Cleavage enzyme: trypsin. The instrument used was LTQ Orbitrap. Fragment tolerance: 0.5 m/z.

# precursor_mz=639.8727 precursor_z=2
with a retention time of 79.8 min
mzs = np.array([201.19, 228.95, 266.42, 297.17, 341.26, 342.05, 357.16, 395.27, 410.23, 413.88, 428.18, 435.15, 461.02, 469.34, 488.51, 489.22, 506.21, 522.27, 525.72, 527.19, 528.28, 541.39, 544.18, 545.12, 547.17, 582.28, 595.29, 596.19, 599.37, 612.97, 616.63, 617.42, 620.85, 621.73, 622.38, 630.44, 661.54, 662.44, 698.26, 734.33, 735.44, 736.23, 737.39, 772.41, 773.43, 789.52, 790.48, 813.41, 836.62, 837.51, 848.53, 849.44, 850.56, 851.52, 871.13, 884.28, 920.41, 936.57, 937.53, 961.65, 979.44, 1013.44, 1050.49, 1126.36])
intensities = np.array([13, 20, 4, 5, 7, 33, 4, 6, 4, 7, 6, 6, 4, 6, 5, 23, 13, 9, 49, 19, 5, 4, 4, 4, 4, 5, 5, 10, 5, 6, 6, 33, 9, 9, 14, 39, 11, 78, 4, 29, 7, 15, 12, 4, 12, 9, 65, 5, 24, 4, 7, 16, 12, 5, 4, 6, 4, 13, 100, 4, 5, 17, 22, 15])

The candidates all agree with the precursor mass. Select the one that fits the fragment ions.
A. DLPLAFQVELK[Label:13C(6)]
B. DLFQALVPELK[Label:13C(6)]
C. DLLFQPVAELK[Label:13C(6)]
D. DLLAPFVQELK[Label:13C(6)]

DLLFQPVAELK[Label:13C(6)] (C).

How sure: 99%
Peaks accounted for: a(2) at 201.19; b(2) at 228.95; b(3) at 342.05; y(3) at 395.27; y(8) 2+ at 469.34; b(4) at 489.22; y(9) 2+ at 525.72; y(5)-H2O at 547.17; y(10) 2+ at 582.28; b(5)-H2O at 599.37; b(5) at 617.42; precursor-H2O 2+ at 630.44; y(6) at 662.44; y(7)-H2O at 772.41; y(7)-NH3 at 773.43; y(7) at 790.48; b(7) at 813.41; b(8) at 884.28; y(8)-NH3 at 920.41; y(8) at 937.53; b(9) at 1013.44; y(9) at 1050.49; b(10) at 1126.36